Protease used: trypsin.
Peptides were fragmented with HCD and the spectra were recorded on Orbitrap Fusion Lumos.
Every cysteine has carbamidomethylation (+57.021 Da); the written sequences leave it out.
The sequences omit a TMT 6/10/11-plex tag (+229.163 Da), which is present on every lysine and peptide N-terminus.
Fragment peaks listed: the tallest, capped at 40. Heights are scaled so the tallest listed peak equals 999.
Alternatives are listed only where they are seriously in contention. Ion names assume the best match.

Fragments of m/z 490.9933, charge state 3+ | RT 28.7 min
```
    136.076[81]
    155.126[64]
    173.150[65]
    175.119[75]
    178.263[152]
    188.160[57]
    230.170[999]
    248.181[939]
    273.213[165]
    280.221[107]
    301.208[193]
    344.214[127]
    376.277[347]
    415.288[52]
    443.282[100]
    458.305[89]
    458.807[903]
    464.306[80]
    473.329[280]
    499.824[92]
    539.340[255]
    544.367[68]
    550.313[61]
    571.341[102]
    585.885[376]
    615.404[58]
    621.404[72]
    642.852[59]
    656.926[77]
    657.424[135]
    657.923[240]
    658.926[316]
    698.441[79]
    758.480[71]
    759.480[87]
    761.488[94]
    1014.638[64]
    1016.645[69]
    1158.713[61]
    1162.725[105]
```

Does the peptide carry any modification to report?
No modification to report.

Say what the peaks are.
376.277,y1
473.329,y2
544.367,y3
615.404,y4
585.885,y7(2+)
301.208,b1
464.306,b5(2+)
499.824,b6(2+)
539.340,b7-H2O(2+)
273.213,a1
698.441,int. PTKAA
230.170,intact tag

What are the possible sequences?
* APTKAAPK (prob. 99%)

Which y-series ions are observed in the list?
y1, y2, y3, y4 and y7.